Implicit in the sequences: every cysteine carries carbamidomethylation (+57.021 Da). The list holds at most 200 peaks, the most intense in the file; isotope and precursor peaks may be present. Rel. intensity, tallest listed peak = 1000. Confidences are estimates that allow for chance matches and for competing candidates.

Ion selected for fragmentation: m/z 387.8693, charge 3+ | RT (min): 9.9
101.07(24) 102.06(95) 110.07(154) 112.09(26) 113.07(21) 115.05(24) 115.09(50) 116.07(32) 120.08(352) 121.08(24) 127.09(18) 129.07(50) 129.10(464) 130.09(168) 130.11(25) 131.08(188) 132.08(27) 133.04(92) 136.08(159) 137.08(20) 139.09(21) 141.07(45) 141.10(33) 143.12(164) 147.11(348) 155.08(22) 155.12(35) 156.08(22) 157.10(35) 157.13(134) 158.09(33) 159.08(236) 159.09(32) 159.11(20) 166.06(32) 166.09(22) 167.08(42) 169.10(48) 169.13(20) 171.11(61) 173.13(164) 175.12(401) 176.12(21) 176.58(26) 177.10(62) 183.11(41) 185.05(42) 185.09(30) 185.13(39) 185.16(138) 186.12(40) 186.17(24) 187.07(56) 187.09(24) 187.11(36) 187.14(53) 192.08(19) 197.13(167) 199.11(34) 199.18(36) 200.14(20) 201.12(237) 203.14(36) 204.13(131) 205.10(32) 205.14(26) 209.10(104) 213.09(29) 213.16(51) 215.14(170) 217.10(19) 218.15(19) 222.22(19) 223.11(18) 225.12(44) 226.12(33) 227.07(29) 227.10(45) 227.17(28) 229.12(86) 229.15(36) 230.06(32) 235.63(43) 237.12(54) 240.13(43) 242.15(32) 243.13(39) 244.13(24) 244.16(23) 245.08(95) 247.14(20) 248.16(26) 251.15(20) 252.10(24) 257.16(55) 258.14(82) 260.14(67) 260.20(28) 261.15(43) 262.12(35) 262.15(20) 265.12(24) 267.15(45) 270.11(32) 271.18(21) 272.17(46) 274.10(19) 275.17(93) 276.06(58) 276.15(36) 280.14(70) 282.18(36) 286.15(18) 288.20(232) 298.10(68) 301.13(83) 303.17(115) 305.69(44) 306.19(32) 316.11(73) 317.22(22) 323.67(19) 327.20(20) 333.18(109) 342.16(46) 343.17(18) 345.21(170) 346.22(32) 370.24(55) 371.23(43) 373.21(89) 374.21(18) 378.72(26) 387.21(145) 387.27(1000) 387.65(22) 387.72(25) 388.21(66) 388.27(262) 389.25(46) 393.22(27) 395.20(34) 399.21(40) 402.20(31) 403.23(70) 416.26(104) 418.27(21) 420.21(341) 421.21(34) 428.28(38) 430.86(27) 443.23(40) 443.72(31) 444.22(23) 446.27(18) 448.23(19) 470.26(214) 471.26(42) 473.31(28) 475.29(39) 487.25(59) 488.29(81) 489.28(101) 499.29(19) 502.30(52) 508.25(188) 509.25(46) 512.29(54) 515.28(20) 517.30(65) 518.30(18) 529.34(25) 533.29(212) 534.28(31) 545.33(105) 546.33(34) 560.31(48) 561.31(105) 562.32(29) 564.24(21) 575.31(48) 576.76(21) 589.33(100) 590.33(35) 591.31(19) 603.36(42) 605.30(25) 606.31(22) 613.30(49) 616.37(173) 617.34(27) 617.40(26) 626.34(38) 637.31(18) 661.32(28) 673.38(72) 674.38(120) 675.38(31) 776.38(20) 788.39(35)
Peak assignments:
- y1, 147.11
- y2, 276.15
- y3, 373.21
- y3²⁺, 187.11
- y4, 470.26
- y4²⁺, 235.63
- b2, 209.10
- b3, 280.14
- b4, 393.22
- b5, 508.25
- b6, 605.30
- y1-H2O, 129.10
- y1-NH3, 130.09
- E immonium, 102.06
- H immonium, 110.07
- y1-H2O iso1, 130.11
- y4 iso1, 471.26
- b5 iso1, 509.25
Likeliest peptide: AHALDPSPPEK
Assignment confidence: firm, 99%
Mods: none
Molecular formula: C51H80N14O17
Monoisotopic mass: 1160.5826 Da
Precursor mass error: +3.0 ppm
Explained intensity: 16%
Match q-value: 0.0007
Measured neutral mass: 1160.586 Da
Cleavage: one end was not made by the enzyme
Order not shown by the fragments: A1-H2

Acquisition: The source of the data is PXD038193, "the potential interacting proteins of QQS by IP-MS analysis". Species of origin: Arabidopsis thaliana. The sample: material: anthers; time: flower stage 12-15; genotype: QQS overexpression (35S:QQS-Flag); extract: anti-FLAG immunoprecipitation. Protease for the digest: trypsin. MS/MS on LTQ, fragmentation by HCD.